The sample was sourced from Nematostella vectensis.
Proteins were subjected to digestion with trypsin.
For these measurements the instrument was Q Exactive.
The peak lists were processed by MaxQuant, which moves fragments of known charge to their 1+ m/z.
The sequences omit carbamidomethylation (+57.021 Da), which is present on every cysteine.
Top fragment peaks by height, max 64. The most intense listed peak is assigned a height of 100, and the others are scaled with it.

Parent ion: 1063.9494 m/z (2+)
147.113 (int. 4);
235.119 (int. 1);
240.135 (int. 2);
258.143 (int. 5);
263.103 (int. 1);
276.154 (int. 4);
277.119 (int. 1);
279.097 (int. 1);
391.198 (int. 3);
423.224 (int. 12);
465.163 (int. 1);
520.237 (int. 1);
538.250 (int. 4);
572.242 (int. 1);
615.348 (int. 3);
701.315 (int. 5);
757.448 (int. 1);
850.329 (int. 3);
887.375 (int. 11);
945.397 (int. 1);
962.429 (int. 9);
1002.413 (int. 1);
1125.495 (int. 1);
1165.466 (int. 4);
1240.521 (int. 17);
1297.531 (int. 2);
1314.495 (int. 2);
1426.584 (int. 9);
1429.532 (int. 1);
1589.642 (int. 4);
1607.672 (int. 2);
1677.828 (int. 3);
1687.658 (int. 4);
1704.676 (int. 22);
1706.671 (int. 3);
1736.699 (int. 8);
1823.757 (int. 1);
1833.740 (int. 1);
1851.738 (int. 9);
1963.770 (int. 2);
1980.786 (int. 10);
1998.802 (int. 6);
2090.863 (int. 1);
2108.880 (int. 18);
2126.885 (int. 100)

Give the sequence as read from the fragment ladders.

A neutral mass of 2125.884 Da follows from the precursor at m/z 1063.9494 with charge 2+.

y ions in order from the C-terminus, measured from water plus a proton (19.018):
y1 147.113: +128.095 = K
y2 276.154: +129.041 = E
y3 423.224: +147.070 = F
y4 538.250: +115.026 = D
y5 701.315: +163.065 = Y
y? 887.375: +186.060 = a mass that would fit W, or A + D, or E + G
y? 1002.413: +115.038 = D
y? 1165.466: +163.053 = Y
y? 1607.672: +442.206 = unidentified residues
y? 1736.699: +129.027 = E
y? 1998.802: +262.103 = a mass that would fit D + F
Gap from the last y ion to MH+: 128.09 = K

Start at 1.007 (a proton) and follow the b series from the N-terminus:
b? 391.198: +390.191 = unidentified residues
b? 520.237: +129.039 = E
b? 962.429: +442.192 = unidentified residues
b? 1125.495: +163.066 = Y
b? 1240.521: +115.026 = D
b? 1297.531: +57.010 = G
b? 1426.584: +129.053 = E
b? 1589.642: +163.058 = Y
b? 1704.676: +115.034 = D
b? 1851.738: +147.062 = F
b? 1980.786: +129.048 = E
Whole peptide (MH+, less water) minus the last b ion: 128.09 = K

From these steps alone: K[262.103]E[442.192]YDGEYDFEK.

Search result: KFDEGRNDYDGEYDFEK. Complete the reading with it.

262.103 Da is FD, whose residues add up to 262.095.
442.192 Da is GRND, whose residues add up to 442.192.
Whole peptide: calculated 2125.886 Da, measured 2125.884.

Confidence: secure, 99%
Matched peaks:
147.113  y1+
258.143  y2-H2O+
263.103  internal FD
276.154  y2+
277.119  internal FE
279.097  internal DY
391.198  b3+
423.224  y3+
465.163  internal YDGE
520.237  b4+
538.250  y4+
701.315  y5+
887.375  y7+
945.397  b8-NH3+
962.429  b8+
1002.413  y8+
1125.495  b9+
1165.466  y9+
1240.521  b10+
1297.531  b11+
1426.584  b12+
1589.642  b13+
1607.672  y13+
1687.658  b14-NH3+
1704.676  b14+
1736.699  y14+
1823.757  a15+
1833.740  b15-H2O+
1851.738  b15+
1963.770  b16-NH3+
1980.786  b16+
1998.802  y16+
2126.885  precursor+